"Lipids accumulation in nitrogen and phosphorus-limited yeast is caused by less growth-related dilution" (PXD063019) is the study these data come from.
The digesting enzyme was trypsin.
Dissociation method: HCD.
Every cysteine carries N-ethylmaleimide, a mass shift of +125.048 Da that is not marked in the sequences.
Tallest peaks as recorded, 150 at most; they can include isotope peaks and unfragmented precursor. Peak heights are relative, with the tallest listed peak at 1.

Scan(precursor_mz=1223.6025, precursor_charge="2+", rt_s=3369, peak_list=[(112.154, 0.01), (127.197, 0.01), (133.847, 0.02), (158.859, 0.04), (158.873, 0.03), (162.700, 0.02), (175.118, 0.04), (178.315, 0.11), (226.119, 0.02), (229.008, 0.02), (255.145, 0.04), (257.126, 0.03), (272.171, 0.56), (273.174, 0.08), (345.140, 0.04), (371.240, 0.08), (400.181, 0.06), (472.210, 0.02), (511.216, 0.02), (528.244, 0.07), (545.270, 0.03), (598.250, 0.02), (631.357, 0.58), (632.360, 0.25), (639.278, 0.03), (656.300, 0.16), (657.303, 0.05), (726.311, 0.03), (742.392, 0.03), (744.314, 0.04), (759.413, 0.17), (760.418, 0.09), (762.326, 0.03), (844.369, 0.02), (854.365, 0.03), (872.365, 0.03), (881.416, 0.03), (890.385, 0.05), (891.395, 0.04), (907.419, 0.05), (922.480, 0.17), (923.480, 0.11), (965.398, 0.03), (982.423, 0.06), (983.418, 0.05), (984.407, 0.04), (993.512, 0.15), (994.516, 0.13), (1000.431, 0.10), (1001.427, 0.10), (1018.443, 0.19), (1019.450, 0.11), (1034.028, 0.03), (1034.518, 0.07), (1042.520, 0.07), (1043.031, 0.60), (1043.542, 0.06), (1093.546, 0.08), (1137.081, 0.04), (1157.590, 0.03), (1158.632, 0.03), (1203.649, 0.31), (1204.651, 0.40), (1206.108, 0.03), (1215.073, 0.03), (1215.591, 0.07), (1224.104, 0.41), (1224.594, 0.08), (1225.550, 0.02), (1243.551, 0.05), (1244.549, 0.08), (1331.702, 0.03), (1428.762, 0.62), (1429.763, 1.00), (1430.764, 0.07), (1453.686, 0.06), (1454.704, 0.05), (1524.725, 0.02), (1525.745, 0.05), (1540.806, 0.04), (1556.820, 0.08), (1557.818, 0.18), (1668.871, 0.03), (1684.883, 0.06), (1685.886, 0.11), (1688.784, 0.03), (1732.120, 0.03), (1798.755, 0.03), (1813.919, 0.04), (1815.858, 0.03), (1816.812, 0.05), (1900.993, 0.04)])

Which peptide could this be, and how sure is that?
SSSTPSSQQQPQPLAYQPYVPR [very high]

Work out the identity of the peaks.
- y1 +R, 175.118
- y2 +P, 272.171
- y3 +V, 371.240
- y5 +PY, 631.357
- y6 +Q, 759.413
- y7 +Y, 922.480
- y8 +A, 993.512
- y10 +PL, 1203.649
- y11 +Q, 1331.702
- y12 +P, 1428.762
- y13 +Q, 1556.820
- y14 +Q, 1684.883
- y18 2+, 1042.520
- b8, 762.326
- b9 +Q, 890.385
- b10 +Q, 1018.443
- b12 +PQ, 1243.551
- b14 +PL, 1453.686
- b15 +A, 1524.725
- b17 +YQ, 1815.858
- y2-NH3, 255.145
- y6-NH3, 742.392
- y18-NH3 2+, 1034.028
- b4-H2O, 345.140
- b8-H2O, 744.314
- b9-H2O, 872.365
- b10-H2O, 1000.431
- b12-H2O, 1225.550
- int(QP), 226.119
- int(QQ), 257.126
- int(PSSQ), 400.181
- int(PSSQQ), 528.244
- int(PSSQQQ), 656.300
- y2 isotope, 273.174
- y5 isotope, 632.360
- int(PSSQQQ) isotope, 657.303
- y6 isotope, 760.418
- b9 isotope, 891.395
- y7 isotope, 923.480
- y8 isotope, 994.516
- b10-H2O isotope, 1001.427
- b10 isotope, 1019.450
- y10 isotope, 1204.651
- b12 isotope, 1244.549
- y12 isotope, 1429.763
- y12 2nd isotope, 1430.764
- y14 isotope, 1685.886

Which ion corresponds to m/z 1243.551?
The ion b12 accounts for m/z 1243.551: the first 12 residues (SSSTPSSQQQPQ), charge 1+.

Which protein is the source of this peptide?
CUE domain-containing protein (FGENESH: predicted gene_7.246, A0A0K3CHN6, Rhodotorula toruloides), residues 144 to 165.